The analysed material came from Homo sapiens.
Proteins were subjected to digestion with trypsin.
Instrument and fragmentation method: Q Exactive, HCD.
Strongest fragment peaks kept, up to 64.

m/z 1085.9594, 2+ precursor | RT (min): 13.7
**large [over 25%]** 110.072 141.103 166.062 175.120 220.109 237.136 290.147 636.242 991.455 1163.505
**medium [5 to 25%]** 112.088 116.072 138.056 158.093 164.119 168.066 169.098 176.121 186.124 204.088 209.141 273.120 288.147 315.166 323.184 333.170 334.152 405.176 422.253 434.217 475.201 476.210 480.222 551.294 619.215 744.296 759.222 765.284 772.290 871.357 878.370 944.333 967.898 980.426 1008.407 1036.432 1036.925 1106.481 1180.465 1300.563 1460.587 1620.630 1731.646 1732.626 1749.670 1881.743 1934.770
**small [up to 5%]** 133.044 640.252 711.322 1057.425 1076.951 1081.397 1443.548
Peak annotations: 175.120 -> y1+, 290.147 -> y2+, 405.176 -> y3+, 476.210 -> y4+, 636.242 -> y5+, 765.284 -> y6+, 878.370 -> y7+, 991.455 -> y8+, 1106.481 -> y9+, 1163.505 -> y10+, 1300.563 -> y11+, 1460.587 -> y12+, 1620.630 -> y13+, 1749.670 -> y14+, 1934.770 -> y15+, 967.898 -> y15++, 1036.432 -> y16++, 237.136 -> b2+, 422.253 -> b3+, 551.294 -> b4+, 711.322 -> b5+, 871.357 -> b6+, 1008.407 -> b7+, 1180.465 -> b9+, 158.093 -> y1-NH3+, 273.120 -> y2-NH3+, 619.215 -> y5-NH3+, 1731.646 -> y14-H2O+, 1732.626 -> y14-NH3+, 209.141 -> a2+, 980.426 -> a7+, 1076.951 -> p-H2O++, 315.166 -> internal K[+57.0215]E, 323.184 -> internal HK[+57.0215], 475.201 -> internal K[+57.0215]EC[+57.0215], 110.072 -> immonium H, 112.088 -> immonium R-NH3, 133.044 -> immonium C(cam), 1036.925 -> y16++ isotope
Proposed peptide: VHK[+57.0215]EC[+57.0215]C[+57.0215]HGDLLEC[+57.0215]ADDR 0.90
Modifications: carbamidomethylation on K3, carbamidomethylation on C5, carbamidomethylation on C6 and carbamidomethylation on C13
Molecular formula: C85H135N29O32S3
Monoisotopic mass: 2169.8990 Da
Error: +2.4 ppm
Matched intensity: 72%
Bonds covered: 16 of 16
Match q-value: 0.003
Source protein: Albumin (ALB, P02769)
Organism: Bos taurus
Neutral mass: 2169.904 Da